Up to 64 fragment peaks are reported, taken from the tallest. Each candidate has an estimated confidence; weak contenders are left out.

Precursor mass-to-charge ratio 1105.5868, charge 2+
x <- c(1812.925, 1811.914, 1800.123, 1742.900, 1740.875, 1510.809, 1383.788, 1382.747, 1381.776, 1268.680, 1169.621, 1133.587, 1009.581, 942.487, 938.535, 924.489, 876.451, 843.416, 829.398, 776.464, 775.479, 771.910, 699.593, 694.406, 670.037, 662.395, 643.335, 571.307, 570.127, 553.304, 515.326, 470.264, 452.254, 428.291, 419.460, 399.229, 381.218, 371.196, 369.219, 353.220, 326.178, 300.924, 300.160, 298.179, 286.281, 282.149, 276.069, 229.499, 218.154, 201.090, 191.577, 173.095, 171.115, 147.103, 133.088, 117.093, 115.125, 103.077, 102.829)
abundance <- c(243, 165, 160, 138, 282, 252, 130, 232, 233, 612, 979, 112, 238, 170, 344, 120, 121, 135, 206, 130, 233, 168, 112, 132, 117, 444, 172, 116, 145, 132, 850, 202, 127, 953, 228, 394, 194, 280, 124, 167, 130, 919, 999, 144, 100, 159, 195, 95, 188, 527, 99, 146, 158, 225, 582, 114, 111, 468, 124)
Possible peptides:
#1 EAVVATEELVC[+57.0215]AYLFSPLAK (50%)
#2 EAVVATEELVC[+57.0215]AYIFSPLAK (50%)
Identified fragments (best match):
- 218.154: y2
- 428.291: y4
- 515.326: y5
- 662.395: y6
- 775.479: y7
- 938.535: y8
- 1009.581: y9
- 1169.621: y10
- 1268.680: y11
- 1381.776: y12
- 1510.809: y13
- 1740.875: y15
- 1811.914: y16
- 201.090: b2
- 300.160: b3
- 399.229: b4
- 470.264: b5
- 571.307: b6
- 829.398: b8
- 942.487: b9
- 282.149: b3-H2O
- 381.218: b4-H2O
- 452.254: b5-H2O
- 553.304: b6-H2O
- 924.489: b9-H2O
- 173.095: a2
- 171.115: int AV
- 298.179: int SPL
- 369.219: int SPLA
- 1812.925: y16 isotope

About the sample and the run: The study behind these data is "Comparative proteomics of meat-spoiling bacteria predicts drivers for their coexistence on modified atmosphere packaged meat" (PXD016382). The sample: material: bacterial cells; medium: meat simulation medium; time: exponential growth phase. Protease: trypsin. MS2 spectra: HCD, acquired on Q Exactive HF-X.